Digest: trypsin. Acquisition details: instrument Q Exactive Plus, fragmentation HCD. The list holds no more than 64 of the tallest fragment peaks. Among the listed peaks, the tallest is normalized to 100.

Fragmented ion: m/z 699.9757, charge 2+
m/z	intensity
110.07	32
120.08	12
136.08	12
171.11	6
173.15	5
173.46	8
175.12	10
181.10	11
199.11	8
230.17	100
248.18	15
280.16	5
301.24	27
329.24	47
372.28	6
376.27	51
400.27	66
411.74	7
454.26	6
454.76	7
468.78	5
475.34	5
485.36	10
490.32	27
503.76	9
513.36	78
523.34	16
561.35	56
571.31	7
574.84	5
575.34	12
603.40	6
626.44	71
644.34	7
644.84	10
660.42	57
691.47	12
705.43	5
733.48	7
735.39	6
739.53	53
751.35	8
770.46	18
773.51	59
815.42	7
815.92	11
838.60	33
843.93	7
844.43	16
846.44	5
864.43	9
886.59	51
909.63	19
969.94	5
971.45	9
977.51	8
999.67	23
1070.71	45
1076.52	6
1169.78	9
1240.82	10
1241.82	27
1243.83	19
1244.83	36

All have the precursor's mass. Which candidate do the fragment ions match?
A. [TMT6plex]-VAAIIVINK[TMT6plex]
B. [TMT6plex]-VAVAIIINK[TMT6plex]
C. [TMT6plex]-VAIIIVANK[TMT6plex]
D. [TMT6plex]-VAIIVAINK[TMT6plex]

C: [TMT6plex]-VAIIIVANK[TMT6plex]. b and y ions matched in the spectrum: 8 for A, 8 for B, 15 for C and 12 for D.

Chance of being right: 0.99
Assignments: [(171.11, "internal VA"), (230.17, "cleaved tag"), (301.24, "a1"), (329.24, "b1"), (372.28, "a2"), (376.27, "y1"), (400.27, "b2"), (485.36, "a3"), (490.32, "y2"), (513.36, "b3"), (561.35, "y3"), (626.44, "b4"), (660.42, "y4"), (691.47, "precursor-NH3(2+)"), (739.53, "b5"), (773.51, "y5"), (838.60, "b6"), (886.59, "y6"), (909.63, "b7"), (999.67, "y7"), (1070.71, "y8")]
Apparently also in the isolation window: [TMT6plex]-STM[Oxidation]GELLPTTFAQVK[TMT6plex], 3+, precursor 699.73. Ions: y2 475.34, y3 603.40, b5 751.35, b6 864.43, b7 977.51